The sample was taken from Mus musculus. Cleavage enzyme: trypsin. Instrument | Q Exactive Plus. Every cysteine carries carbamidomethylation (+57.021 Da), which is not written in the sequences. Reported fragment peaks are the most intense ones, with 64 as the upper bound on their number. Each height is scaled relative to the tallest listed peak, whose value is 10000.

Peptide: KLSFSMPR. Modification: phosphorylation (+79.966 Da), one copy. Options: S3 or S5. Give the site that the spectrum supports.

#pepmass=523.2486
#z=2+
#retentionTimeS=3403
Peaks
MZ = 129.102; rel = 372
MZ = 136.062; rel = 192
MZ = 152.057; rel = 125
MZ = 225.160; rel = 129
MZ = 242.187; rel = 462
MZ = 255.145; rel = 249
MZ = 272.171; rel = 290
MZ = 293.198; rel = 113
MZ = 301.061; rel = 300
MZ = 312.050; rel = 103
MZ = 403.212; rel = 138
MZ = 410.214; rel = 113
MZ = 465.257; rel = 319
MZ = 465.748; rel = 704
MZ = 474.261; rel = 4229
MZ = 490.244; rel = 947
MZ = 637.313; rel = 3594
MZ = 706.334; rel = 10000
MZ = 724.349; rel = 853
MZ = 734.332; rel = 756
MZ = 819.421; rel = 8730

The signal assigned to y(4) at 490.244 and y(5) at 637.313 is compatible with S3 and not with S5. The peptide is KLS[Phospho]FSMPR; the site is S3.

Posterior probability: 0.99
Matched peaks:
706.334,y(6)-H3PO4
819.421,y(7)-H3PO4
474.261,parent-H3PO4(2+)
637.313,y(5)
490.244,y(4)
242.187,b(2)
272.171,y(2)
255.145,y(2)-NH3
403.212,y(3)
225.160,b(2)-NH3
410.214,y(7)-H3PO4(2+)